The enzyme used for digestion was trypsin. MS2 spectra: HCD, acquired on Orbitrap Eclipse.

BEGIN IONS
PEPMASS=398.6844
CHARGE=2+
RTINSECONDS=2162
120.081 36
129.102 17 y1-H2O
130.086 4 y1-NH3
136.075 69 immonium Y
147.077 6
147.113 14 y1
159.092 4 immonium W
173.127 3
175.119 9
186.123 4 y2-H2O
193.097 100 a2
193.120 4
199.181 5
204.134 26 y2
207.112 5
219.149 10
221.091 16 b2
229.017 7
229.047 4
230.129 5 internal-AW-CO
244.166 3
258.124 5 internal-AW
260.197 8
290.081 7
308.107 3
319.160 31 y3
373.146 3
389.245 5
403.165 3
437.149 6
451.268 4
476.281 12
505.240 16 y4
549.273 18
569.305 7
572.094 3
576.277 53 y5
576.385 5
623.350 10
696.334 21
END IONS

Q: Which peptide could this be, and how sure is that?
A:
  GYAWDGK: 99%

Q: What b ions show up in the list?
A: b2.

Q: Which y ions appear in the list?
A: y1, y2, y3, y4 and y5.